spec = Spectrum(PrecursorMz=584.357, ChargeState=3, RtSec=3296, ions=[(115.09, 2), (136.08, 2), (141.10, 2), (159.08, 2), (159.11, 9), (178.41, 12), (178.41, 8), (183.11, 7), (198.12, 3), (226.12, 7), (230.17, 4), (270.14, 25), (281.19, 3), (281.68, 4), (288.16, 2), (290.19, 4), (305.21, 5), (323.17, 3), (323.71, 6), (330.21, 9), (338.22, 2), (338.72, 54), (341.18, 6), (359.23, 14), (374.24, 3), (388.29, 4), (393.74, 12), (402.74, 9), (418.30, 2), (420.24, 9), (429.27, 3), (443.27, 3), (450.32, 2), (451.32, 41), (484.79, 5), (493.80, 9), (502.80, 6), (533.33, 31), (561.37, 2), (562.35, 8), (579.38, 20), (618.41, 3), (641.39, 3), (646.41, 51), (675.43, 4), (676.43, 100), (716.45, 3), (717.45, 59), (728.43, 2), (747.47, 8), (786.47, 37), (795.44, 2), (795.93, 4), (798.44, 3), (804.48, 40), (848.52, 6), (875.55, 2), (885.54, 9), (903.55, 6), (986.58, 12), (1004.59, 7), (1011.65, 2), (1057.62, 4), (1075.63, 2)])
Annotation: 451.32 (y1), 579.38 (y2), 290.19 (y2 2+), 676.43 (y3), 338.72 (y3 2+), 747.47 (y4), 374.24 (y4 2+), 848.52 (y5), 420.24 (b1), 533.33 (b2), 646.41 (b3), 717.45 (b4), 804.48 (b5), 903.55 (b6), 1004.59 (b7), 1075.63 (b8), 561.37 (y2-H2O), 562.35 (y2-NH3), 281.68 (y2-NH3 2+), 330.21 (y3-NH3 2+), 786.47 (b5-H2O), 885.54 (b6-H2O), 986.58 (b7-H2O), 1057.62 (b8-H2O), 618.41 (a3), 875.55 (a6), 159.08 (int. AS), 198.12 (int. PQ-CO), 226.12 (int. PQ), 270.14 (int. TAP), 288.16 (int. SVT), 305.21 (whole tag)
Match: (tmtpro)-DLLASVTAPQK(tmtpro) - high, 99%
Modifications: a TMTpro tag on the N-terminus and a TMTpro tag on K11
Elemental formula: C66[13C]14H137N15[15N]4O23
Matched intensity: 79%
Bonds covered: 10 of 10
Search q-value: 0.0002
Source protein: Pigment epithelium-derived factor (SERPINF1, Q95121)
Protein positions: 122-132
Order not fixed by the main ion series: none

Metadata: The sample derives from Homo sapiens. Experimental condition: strain: HCT116; material: cell lysate; extract: soluble fraction after 48-58 °C heat gradient; multiplexed treatments: water control, O-acetyl-ADP-ribose, ADP-ribose, nicotinamide, NAD, AMP (1 mM each). The peptides come from proteins digested with trypsin. Which instrument and fragmentation? Orbitrap Fusion Lumos and HCD.